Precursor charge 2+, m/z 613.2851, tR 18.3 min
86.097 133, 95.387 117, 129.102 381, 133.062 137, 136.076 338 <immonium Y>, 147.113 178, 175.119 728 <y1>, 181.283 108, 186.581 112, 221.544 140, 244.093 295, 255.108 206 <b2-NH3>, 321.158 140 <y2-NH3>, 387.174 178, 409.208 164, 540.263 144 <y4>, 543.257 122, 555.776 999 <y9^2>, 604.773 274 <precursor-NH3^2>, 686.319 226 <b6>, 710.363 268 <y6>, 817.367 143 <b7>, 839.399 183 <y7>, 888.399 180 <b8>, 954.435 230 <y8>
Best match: DRDEAVMAYR
Reliability: 0.99
Elemental formula: C50H80N16O18S | Precursor mass error: -0.1 ppm | Backbone bonds with an ion: 8 of 9 | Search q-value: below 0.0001 | Taxon: Streptococcus pneumoniae | Neutral mass: 1224.556 Da

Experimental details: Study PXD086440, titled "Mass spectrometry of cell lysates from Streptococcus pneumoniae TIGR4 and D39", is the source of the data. Species listed for the study: Streptococcus pneumoniae TIGR4 and Streptococcus pneumoniae D39. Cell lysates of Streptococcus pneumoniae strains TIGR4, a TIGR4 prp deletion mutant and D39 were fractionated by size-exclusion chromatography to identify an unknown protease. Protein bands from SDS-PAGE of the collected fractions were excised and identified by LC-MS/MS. Sample conditions: strain: TIGR4; genotype: wild type; material: cell lysate; extract: size-exclusion fractions 4-5, >10 kDa, SDS-PAGE band. Proteolysis: trypsin. Source instrument: Q Exactive HF.